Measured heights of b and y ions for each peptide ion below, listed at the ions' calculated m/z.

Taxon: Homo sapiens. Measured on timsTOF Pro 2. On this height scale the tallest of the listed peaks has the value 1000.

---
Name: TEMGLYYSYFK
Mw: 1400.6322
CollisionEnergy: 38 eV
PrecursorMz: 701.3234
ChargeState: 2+
mz_values: [362.138,457.245,544.277,707.340,870.403,983.487,1040.509,1171.549]
intensity_values: [181,309,564,658,1000,255,530,799]
ann: ["b3","y3","y4","y5","y6","y7","y8","y9"]

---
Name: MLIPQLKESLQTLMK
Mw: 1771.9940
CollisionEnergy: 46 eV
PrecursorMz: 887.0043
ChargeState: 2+
mz_values: [245.132,278.153,358.216,391.237,492.285,583.327,620.344,696.411,820.460,949.502,953.549,1077.597,1153.665,1190.681,1318.740,1415.793,1528.877]
intensity_values: [428,1000,857,487,546,454,403,513,361,597,630,689,185,555,521,849,849]
ann: ["b2","y2","b3","y3","y4","b5","y5","b6","y7","y8","b8","y9","b10","y10","y11","y12","y13"]

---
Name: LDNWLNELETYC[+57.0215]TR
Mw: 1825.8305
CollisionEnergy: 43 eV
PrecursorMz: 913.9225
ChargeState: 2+
mz_values: [276.167,343.161,436.197,529.241,599.261,642.325,700.308,756.367,829.351,885.410,942.435,998.494,1071.478,1127.537,1185.521,1298.604,1391.648]
intensity_values: [533,752,781,600,552,724,200,647,86,752,562,562,419,362,1000,590,362]
ann: ["y2","b3","y3","b4","y4","b5","y5","b6","y6","b7","y7","b8","y8","b9","y9","y10","b11"]

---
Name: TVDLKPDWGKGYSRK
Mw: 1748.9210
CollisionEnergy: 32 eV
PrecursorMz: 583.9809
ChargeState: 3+
mz_values: [316.150,390.246,429.234,491.267,553.309,557.329,597.307,610.331,661.354,717.896,738.426,769.409,775.410,795.447,824.944,981.526,1096.553,1140.605,1193.606]
intensity_values: [171,475,470,381,497,442,1000,66,762,470,232,321,437,442,470,282,332,304,442]
ann: ["b3","y3","b4","y8++","y4","b5","y10++","y5","y11++","y12++","y6","b7","y13++","y7","y14++","y8","y9","b10","y10"]

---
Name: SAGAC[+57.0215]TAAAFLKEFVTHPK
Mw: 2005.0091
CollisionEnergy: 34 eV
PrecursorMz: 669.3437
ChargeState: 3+
mz_values: [191.116,216.098,244.166,287.135,447.166,482.272,548.213,581.341,623.353,639.811,658.872,694.390,713.345,728.409,729.909,780.433,813.403,857.452,860.448,895.967,908.393,924.477,959.996,985.547,1021.477,1098.631,1245.699,1316.736,1387.773,1458.810,1625.799]
intensity_values: [432,502,422,779,467,342,276,141,488,327,412,337,216,206,201,603,286,427,538,357,196,1000,518,317,171,196,342,156,236,266,241]
ann: ["y3++","b3","y2","b4","b5","y4","b6","y5","y10++","b13++","y11++","y12++","b14++","y6","y13++","y14++","b16++","y7","y15++","y16++","b10","y17++","y18++","y8","b11","y9","y10","y11","y12","y13","b16"]

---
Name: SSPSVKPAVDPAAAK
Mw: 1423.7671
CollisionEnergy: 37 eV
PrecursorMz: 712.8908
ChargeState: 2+
mz_values: [218.150,359.156,457.277,572.304,586.320,671.372,754.409,839.462,853.478,967.557,968.505,1066.625,1136.595,1153.658,1207.632,1250.710]
intensity_values: [581,895,800,505,86,467,324,1000,495,495,428,190,352,86,467,438]
ann: ["y2","b4","y5","y6","b6","y7","b8","y9","b9","y10","b10","y11","b12","y12","b13","y13"]

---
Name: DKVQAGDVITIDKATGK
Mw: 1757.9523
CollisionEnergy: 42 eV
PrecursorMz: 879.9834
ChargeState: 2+
mz_values: [244.129,471.256,504.314,542.293,619.341,714.342,813.410,833.473,946.557,1045.625,1140.626,1160.652,1217.674,1255.653,1288.711,1383.748]
intensity_values: [672,1000,820,656,639,353,467,549,582,451,410,492,238,295,582,418]
ann: ["b2","b4","y5","b5","y6","b7","b8","y8","y9","y10","b11","y11","y12","b12","y13","b13"]

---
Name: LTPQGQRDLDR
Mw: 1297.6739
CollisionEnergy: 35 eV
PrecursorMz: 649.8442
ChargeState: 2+
mz_values: [403.230,781.432,896.458,1009.543,1084.549,1124.569]
intensity_values: [969,615,771,208,625,1000]
ann: ["y3","b7","b8","b9","y9","b10"]

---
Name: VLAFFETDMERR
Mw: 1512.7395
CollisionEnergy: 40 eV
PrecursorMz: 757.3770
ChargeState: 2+
mz_values: [284.197,331.220,431.265,591.303,706.330,807.378,923.451,936.420,1054.491,1083.489,1301.594]
intensity_values: [759,448,908,678,379,368,460,506,1000,805,460]
ann: ["b3","y2","b4","y4","y5","y6","b8","y7","b9","y8","y10"]

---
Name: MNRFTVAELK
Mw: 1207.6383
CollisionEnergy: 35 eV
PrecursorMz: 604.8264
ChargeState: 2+
mz_values: [260.197,389.239,402.192,460.277,549.260,650.308,660.393,749.376,807.461,820.413,949.456,1062.540]
intensity_values: [500,1000,542,483,280,525,831,254,390,585,898,517]
ann: ["y2","y3","b3","y4","b4","b5","y6","b6","y7","b7","b8","b9"]

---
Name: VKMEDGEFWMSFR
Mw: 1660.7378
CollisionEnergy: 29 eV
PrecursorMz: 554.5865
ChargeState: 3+
mz_values: [322.187,363.673,395.176,409.219,437.207,488.254,540.260,561.750,603.281,660.302,726.339,781.842,789.345,873.408,936.413,1122.492,1174.499]
intensity_values: [461,491,491,582,491,388,861,503,345,533,230,406,1000,339,776,376,461]
ann: ["y2","y5++","b7++","y3","y6++","b4","y4","b9++","b5","b6","y5","y12++","b7","y6","b8","b9","y9"]

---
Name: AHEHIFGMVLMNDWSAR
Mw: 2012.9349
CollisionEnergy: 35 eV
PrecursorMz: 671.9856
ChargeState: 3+
mz_values: [246.156,333.188,368.182,396.693,462.213,475.205,511.747,519.267,546.269,568.289,588.289,634.294,735.357,748.337,748.345,792.379,879.378,923.419,992.462,1022.488,1091.530,1135.572,1266.612,1279.592,1426.661,1495.682,1539.745]
intensity_values: [271,369,438,601,498,1000,428,310,246,488,301,360,251,493,498,320,818,443,296,241,138,301,172,192,246,49,266]
ann: ["y2","y3","b6++","b7++","b8++","b4","b9++","y4","y9++","b10++","b5","y5","b6","y6","b13++","b7","y7","b8","y8","b9","y9","b10","b11","y11","y12","b13","y13"]

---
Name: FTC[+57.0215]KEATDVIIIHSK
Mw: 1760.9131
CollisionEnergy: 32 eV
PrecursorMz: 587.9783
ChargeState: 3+
mz_values: [234.145,249.123,355.732,371.204,405.266,409.154,419.692,477.205,484.288,526.740,537.249,583.282,597.372,613.343,666.292,677.390,696.366,710.456,737.329,757.406,807.930,809.524,838.376,924.551,953.403,1025.599,1052.472,1096.636,1165.556,1225.679,1278.640,1353.774]
intensity_values: [242,231,494,368,640,278,220,291,258,272,140,140,1000,102,176,159,217,571,253,250,206,195,126,234,335,190,365,198,157,82,25,223]
ann: ["y2","b2","y6++","y3","y7++","b3","b7++","b8++","y4","b9++","b4","b10++","y5","y11++","b5","y12++","b12++","y6","b6","y13++","y14++","y7","b7","y8","b8","y9","b9","y10","b10","y11","b11","y12"]